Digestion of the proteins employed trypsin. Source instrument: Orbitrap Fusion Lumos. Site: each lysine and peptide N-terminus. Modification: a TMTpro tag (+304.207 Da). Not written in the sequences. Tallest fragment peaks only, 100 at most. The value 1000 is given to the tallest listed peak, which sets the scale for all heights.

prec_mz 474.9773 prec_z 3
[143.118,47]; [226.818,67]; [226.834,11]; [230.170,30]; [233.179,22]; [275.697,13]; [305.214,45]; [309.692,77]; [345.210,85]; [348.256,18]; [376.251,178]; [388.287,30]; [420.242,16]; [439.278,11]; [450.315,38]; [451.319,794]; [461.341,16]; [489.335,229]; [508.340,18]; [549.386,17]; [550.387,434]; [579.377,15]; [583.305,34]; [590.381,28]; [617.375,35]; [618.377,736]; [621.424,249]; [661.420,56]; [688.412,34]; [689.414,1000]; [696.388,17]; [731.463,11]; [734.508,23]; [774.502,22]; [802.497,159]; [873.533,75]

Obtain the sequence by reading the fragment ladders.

With m/z 474.9773 and charge 3+, the precursor has a neutral mass of 1421.910 Da.

y ladder as read from the C-terminus, with water plus a proton (19.018) as the base:
y1 451.319: +432.301 = K(+304.21)
y2 550.387: +99.068 = V
y3 621.424: +71.037 = A
y4 734.508: +113.084 = L/I
The last y ion falls 688.41 short of MH+, which corresponds to a stretch that the mass alone does not identify

b ions in order from the N-terminus, measured from a proton (1.007):
b1 376.251: +375.244 = A with the terminal +304.21
b2 489.335: +113.084 = L/I
b3 618.377: +129.042 = E
b4 689.414: +71.037 = A
b5 802.497: +113.083 = L/I
b6 873.533: +71.036 = A
Mass difference, last b ion to MH+ minus H2O: 531.37 = a gap that fits K(+304.21) + V (order open)

It matches AIEALAVK, which is 1421.910 Da by calculation. Telling L from I takes more than these masses.

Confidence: 99%
Peak annotations: 275.697 is y2^2; 305.214 is whole tag; 348.256 is a1; 376.251 is b1; 451.319 is y1; 461.341 is a2; 489.335 is b2; 550.387 is y2; 590.381 is a3; 618.377 is b3; 621.424 is y3; 661.420 is a4; 689.414 is b4; 734.508 is y4; 774.502 is a5; 802.497 is b5; 873.533 is b6